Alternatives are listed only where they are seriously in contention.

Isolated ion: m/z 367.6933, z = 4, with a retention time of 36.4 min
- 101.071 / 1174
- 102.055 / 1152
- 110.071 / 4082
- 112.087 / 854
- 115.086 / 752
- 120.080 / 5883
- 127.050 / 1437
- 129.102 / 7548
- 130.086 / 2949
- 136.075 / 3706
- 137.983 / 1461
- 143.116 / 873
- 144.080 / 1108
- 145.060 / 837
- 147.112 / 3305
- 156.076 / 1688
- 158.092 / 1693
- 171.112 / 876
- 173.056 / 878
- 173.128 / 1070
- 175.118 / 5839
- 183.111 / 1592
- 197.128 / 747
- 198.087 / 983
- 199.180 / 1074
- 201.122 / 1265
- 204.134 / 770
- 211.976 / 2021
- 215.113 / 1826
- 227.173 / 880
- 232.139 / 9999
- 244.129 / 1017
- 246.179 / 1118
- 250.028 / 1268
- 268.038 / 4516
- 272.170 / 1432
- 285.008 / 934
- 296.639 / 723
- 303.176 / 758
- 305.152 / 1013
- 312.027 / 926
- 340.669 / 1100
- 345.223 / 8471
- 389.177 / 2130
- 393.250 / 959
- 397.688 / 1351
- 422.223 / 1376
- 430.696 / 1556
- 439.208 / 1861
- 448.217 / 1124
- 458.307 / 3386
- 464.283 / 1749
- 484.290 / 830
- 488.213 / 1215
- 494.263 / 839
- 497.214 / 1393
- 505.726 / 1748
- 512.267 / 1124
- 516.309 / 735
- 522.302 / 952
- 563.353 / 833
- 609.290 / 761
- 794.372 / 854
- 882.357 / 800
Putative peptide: KDLHDANTDLIGR - 0.99
Modifications: none
Formula: C61H102N20O22
Calculated monoisotopic mass: 1466.7478 Da
Share of listed intensity explained: 46%
Cleavages seen: 10 of 12
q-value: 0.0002
Protein: Monocarboxylate transporter 1 (SLC16A1, P53985)
Protein positions: 224-236
Taxon: Homo sapiens
Precursor neutral mass: 1466.744 Da
Ion assignments: y1+ (175.12) | y2+ (232.14) | y3+ (345.22) | y4+ (458.31) | b2+ (244.13) | b4+ (494.26) | b5+ (609.29) | b5++ (305.15) | b6++ (340.67) | b7+ (794.37) | b7++ (397.69) | b8++ (448.22) | b9++ (505.73) | y1-NH3+ (158.09) | y2-NH3+ (215.11) | b5-NH3++ (296.64) | b7-NH3++ (389.18) | b8-H2O++ (439.21) | b9-NH3++ (497.21) | internal IG-CO (143.12) | internal IG (171.11) | internal LI-CO (199.18) | internal LI (227.17) | Imm-H (110.07) | Imm-R-NH3 (112.09)

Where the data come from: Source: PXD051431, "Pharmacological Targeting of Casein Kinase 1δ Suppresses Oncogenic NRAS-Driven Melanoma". Origin (species): Homo sapiens. The proteins were cleaved with trypsin. Instrument: Q Exactive; fragmentation: HCD.